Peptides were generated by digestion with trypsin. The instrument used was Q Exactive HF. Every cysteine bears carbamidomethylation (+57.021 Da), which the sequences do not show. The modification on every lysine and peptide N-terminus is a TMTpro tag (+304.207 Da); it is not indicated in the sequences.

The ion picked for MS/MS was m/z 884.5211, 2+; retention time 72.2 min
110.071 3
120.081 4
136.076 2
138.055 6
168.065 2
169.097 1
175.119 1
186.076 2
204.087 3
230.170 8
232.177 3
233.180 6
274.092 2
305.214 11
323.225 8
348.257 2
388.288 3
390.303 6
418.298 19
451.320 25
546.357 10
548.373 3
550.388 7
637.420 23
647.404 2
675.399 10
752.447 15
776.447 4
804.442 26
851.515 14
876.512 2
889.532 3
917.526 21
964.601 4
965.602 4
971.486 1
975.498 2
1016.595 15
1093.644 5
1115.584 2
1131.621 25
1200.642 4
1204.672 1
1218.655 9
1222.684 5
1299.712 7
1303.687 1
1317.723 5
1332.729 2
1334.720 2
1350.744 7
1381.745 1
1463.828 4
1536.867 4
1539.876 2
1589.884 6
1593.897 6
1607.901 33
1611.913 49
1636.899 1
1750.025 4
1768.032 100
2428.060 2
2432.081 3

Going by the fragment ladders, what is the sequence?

With a charge of 2+, the precursor at m/z 884.5211 amounts to 1767.028 Da as a neutral molecule.

y ions, from the C-terminus, starting at water plus a proton (19.018):
y1 451.320: +432.302 = K(+304.21)
y2 550.388: +99.068 = V
y3 637.420: +87.032 = S
y4 752.447: +115.027 = tentatively D
y5 851.515: +99.068 = V
y6 964.601: +113.086 = L/I
y7 1093.644: +129.043 = E
y8 1222.684: +129.040 = E
y9 1350.744: +128.060 = Q
From: last y ion; to: whole peptide (MH+); difference: 417.29 = L/I with the terminal +304.21

In the b series, reading runs from the N-terminus and begins at a proton (1.007):
b1 418.298: +417.291 = L/I with the terminal +304.21
b2 546.357: +128.059 = Q
b3 675.399: +129.042 = E
b4 804.442: +129.043 = E
b5 917.526: +113.084 = L/I
b6 1016.595: +99.069 = V
b7 1131.621: +115.026 = tentatively D
b8 1218.655: +87.034 = S
b9 1317.723: +99.068 = V
From the final b ion to the full peptide (MH+, water subtracted): 432.30 = K(+304.21)

Together the steps give LQEELV<115.026>SVK, with each open stretch written as its mass. Read L as L or I.

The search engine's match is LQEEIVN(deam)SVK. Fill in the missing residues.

115.026 Da is N(deam), whose residues add up to 115.027.
Calculated mass 1767.028 Da; observed 1767.028 Da.

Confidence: secure
Peaks accounted for:
m/z 305.214: intact tag
m/z 390.303: a1+
m/z 418.298: b1+
m/z 451.320: y1+
m/z 546.357: b2+
m/z 550.388: y2+
m/z 637.420: y3+
m/z 647.404: a3+
m/z 675.399: b3+
m/z 752.447: y4+
m/z 776.447: a4+
m/z 804.442: b4+
m/z 851.515: y5+
m/z 889.532: a5+
m/z 917.526: b5+
m/z 964.601: y6+
m/z 965.602: y6+ 13C
m/z 1016.595: b6+
m/z 1093.644: y7+
m/z 1131.621: b7+
m/z 1200.642: b8-H2O+
m/z 1204.672: y8-H2O+
m/z 1218.655: b8+
m/z 1222.684: y8+
m/z 1299.712: b9-H2O+
m/z 1317.723: b9+
m/z 1332.729: y9-H2O+
m/z 1350.744: y9+
m/z 1768.032: precursor+